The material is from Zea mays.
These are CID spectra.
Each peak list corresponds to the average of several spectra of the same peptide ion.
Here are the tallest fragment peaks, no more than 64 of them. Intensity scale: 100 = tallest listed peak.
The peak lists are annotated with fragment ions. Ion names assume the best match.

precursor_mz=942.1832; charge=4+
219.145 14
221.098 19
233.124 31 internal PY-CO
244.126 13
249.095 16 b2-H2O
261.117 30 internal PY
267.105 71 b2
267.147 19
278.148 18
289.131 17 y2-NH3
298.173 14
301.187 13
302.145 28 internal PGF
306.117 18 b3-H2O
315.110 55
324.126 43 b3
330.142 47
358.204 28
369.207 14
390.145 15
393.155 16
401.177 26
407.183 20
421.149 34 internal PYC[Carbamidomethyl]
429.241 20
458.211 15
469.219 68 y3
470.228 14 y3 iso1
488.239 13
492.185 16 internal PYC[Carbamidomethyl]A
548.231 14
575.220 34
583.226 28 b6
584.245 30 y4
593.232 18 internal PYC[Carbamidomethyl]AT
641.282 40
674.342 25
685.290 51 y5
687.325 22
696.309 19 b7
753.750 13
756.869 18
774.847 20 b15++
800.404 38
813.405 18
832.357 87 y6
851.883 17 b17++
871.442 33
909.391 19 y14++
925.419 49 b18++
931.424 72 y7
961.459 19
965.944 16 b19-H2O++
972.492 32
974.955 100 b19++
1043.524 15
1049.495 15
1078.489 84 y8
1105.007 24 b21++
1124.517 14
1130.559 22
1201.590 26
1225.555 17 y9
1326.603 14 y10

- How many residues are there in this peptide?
  33 amino acid residues.

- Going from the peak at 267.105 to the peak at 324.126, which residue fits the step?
  gap=57.021; residue=glycine (G); residue mass=57.021

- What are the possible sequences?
  EHGMGAIC[Carbamidomethyl]NGIALHSPGFVPYC[Carbamidomethyl]ATFFVFTDYMR, almost certain

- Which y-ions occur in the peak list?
  y3, y4, y5, y6, y7, y8, y9, y10 and y14.

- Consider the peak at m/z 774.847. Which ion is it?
  That's b15++ at m/z 774.847, in other words the first 15 residues (EHGMGAICNGIALHS), charge 2+.

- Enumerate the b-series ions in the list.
  b2, b3, b6, b7, b15, b17, b18, b19 and b21.

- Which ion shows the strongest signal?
  Ion: b19++. m/z: 974.955. Corresponds to the first 19 residues (EHGMGAICNGIALHSPGFV), charge 2+.